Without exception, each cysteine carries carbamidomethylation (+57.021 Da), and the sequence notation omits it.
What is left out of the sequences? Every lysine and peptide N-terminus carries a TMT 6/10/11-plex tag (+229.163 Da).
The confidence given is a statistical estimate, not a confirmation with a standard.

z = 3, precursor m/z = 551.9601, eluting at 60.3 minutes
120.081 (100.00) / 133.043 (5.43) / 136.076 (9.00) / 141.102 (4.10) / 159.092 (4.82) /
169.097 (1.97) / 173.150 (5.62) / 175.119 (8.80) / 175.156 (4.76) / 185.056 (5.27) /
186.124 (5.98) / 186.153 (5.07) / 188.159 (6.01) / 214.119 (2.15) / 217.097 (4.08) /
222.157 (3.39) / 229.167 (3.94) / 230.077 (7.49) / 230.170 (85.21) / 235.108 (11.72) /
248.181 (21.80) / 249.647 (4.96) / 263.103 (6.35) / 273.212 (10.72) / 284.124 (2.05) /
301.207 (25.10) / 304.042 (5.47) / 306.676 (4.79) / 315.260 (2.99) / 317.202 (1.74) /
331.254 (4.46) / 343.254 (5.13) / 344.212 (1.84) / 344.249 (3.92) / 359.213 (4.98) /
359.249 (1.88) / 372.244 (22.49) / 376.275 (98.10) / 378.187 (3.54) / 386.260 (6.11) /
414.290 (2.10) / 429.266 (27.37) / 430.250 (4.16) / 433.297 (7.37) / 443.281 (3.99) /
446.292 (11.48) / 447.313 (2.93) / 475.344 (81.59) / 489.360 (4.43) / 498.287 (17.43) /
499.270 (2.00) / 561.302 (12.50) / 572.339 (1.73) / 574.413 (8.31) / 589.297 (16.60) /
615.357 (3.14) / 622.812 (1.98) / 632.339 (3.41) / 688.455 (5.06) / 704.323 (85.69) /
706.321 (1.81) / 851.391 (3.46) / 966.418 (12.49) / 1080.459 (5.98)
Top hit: AAGCDFN[Deamidated]NVVK
Probability: 0.99
PTMs: deamidation on N7
Chemical formula: C66[13C]8H118N16[15N]2O22S
Monoisotopic mass: 1652.8598 Da
Error: -0.8 ppm
Share of listed intensity explained: 76%
Bond coverage: 10 of 10
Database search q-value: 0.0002
Source protein: 2-iminobutanoate/2-iminopropanoate deaminase (Rida, P52760)
Position in protein: 68-78
Measured neutral mass: 1652.858 Da
Order not shown by the fragments: none
Explained peaks: 120.081 (imm(F)) | 376.275 (y1) | 704.323 (b5) | 230.170 (intact tag) | 475.344 (y2) | 429.266 (b3) | 301.207 (b1) | 372.244 (b2) | 589.297 (b4) | 561.302 (a4) | 966.418 (b7) | 235.108 (int. DF-CO) | 273.212 (a1) | 574.413 (y3) | 230.077 (int. N[Deamidated]N) | 263.103 (int. DF) | 186.124 (int. NV-CO) | 1080.459 (b8) | 133.043 (imm(C(cam))) | 688.455 (y4) | 344.249 (a2) | 851.391 (b6) | 214.119 (int. NV) | 359.249 (y1-NH3)

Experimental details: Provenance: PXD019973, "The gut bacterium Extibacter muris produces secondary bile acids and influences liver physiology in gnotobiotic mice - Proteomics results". The sample derives from Mus musculus. Experimental condition: material: liver. Protease for the digest: trypsin. Measurements were performed with Q Exactive HF as the instrument.